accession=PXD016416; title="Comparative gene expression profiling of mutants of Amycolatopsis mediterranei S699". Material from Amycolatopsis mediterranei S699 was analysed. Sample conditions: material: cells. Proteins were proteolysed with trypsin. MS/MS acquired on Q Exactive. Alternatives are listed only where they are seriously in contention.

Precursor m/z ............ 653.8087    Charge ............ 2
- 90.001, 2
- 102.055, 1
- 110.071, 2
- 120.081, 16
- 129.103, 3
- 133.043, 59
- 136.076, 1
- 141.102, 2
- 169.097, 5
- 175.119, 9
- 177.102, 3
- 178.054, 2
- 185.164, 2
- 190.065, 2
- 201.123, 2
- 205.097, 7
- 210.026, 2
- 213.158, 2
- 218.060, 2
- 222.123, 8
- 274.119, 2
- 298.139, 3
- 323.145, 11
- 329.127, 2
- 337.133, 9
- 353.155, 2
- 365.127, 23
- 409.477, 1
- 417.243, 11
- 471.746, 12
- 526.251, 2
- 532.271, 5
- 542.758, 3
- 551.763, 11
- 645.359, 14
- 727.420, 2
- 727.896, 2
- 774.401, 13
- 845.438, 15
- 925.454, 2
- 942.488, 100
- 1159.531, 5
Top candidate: FGC[Carbamidomethyl]PAELDIER (prob. 0.99)
Modified residues: carbamidomethylation on C3; Protein: Cytochrome P450 (RAM_03150, A0A9R0NR61); Measured neutral mass: 1305.603 Da
Peak assignments:
102.06 → E immonium
120.08 → F immonium
133.04 → C(cam) immonium
141.10 → internal PA-CO
169.10 → internal PA
175.12 → y1
177.10 → a2
190.07 → internal GC[Carbamidomethyl]-CO
205.10 → b2
218.06 → internal GC[Carbamidomethyl]
298.14 → internal PAE
329.13 → internal C[Carbamidomethyl]PA
337.13 → a3
365.13 → b3
417.24 → y3
471.75 → y8++
526.25 → internal PAELD
532.27 → y4
542.76 → y9-H2O++
551.76 → y9++
645.36 → y5
774.40 → y6
845.44 → y7
925.45 → y8-NH3
942.49 → y8
1159.53 → y10